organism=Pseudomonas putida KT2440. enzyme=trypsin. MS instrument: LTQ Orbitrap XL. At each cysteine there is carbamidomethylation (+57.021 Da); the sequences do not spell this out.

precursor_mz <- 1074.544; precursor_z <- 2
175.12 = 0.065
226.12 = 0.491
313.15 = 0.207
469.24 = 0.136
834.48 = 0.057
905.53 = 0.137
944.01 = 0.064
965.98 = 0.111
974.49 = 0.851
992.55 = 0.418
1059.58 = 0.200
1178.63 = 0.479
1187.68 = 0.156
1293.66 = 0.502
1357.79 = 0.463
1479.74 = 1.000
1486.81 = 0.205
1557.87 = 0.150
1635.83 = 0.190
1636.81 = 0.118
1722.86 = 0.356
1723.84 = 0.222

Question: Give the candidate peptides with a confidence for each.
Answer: LSPQSGVWDWSAGQFLTLR, 0.99

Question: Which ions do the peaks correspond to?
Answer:
175.12 y1+
834.48 y7+
905.53 y8+
992.55 y9+
1178.63 y10+
1293.66 y11+
1479.74 y12+
1635.83 y14+
1722.86 y15+
974.49 y17++
965.98 y17-NH3++
226.12 internal PQ
313.15 internal SPQ
469.24 internal PQSGV

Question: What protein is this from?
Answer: Hydrolase (PP_1126, Q88NS8), residues 111 to 129.

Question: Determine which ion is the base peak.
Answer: m/z 1479.74 is labelled y12+, which refers to the last 12 residues (WDWSAGQFLTLR), charge 1+.

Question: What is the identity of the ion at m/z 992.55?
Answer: The m/z 992.55 peak is y9+, meaning the last 9 residues (SAGQFLTLR), charge 1+.

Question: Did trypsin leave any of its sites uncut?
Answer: None were missed.